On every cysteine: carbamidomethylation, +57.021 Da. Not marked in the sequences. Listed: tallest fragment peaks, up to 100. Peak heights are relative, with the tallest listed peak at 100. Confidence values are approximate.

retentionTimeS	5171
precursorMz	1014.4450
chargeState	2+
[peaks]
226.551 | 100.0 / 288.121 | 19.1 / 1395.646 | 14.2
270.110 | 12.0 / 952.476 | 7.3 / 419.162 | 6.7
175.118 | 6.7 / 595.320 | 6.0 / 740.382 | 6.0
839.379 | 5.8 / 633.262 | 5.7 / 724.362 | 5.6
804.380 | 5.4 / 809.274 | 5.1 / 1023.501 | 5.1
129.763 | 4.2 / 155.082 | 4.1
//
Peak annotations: 175.118 is y1 | 270.110 is b3-H2O | 288.121 is b3 | 419.162 is b4 | 595.320 is y5 | 633.262 is b6 | 724.362 is y6 | 839.379 is y7 | 952.476 is y8 | 1023.501 is y9 | 1395.646 is y12
Plausible peptides: {"[Acetyl]-SSAMDVDEQAIDEGLYSR": "confident"}
Chemical formula: C83H130N22O35S
Calculated mass: 2026.8790 Da
Mass error: -1.7 ppm
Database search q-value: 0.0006
Protein match: Ubiquitin-activating enzyme E1 1 (FOMPIDRAFT_1022284, S8EFE0)
Location: 2-19

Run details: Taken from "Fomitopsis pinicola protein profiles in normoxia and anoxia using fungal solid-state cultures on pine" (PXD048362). Species sampled: Fomitopsis pinicola. Digestion protease: trypsin. The instrument used was Orbitrap Exploris 480.